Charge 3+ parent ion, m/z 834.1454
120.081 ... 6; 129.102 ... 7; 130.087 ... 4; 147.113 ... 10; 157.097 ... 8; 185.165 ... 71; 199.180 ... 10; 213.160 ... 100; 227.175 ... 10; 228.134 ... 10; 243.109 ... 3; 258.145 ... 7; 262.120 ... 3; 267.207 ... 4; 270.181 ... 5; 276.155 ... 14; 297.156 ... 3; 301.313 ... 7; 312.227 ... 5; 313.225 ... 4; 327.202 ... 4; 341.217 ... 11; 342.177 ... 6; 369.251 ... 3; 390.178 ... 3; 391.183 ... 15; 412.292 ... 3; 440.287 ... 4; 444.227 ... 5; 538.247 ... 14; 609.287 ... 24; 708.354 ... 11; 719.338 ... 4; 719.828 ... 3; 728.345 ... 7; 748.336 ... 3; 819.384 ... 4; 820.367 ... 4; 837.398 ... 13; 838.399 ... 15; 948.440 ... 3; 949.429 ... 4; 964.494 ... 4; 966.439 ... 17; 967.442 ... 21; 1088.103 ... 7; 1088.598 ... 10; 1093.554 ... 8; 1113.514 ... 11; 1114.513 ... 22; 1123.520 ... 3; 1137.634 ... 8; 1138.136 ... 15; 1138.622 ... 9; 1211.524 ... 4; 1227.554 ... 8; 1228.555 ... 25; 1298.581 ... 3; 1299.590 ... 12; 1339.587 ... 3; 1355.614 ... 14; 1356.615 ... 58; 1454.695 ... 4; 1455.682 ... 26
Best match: ILVGTNLVRLSQLEGVNVERYK
Estimated confidence: possible, 60%
Annotation: y1-18 = 129.102, y1-17 = 130.087, y1 = 147.113, a2 = 199.180, b2 = 227.175, y19^2+ = 1088.103, y19^2+ isotope = 1088.598, y9 = 1093.554, y20^2+ = 1137.634, y20^2+ isotope = 1138.136
Apparently also in the isolation window: VLVGANFEEVAFDEK (2+, m/z 833.92): b2 = 213.160, y2 = 276.155, b3 = 312.227, b4 = 369.251, y3 = 391.183, b5 = 440.287, y4 = 538.247, y5 = 609.287, y6 = 708.354, y7 = 837.398, y8 = 966.439, y9 = 1113.514, y10 = 1227.554, y12 = 1355.614

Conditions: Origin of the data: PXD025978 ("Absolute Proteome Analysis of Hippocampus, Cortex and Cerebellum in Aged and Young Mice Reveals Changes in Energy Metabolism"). The sample was prepared from Mus musculus. The sample: strain: C57BL/10J; extract: SDS lysate, MED FASP LysC and trypsin digest. Proteolysis: trypsin. Fragmentation was carried out by HCD, with Q Exactive HF as the instrument.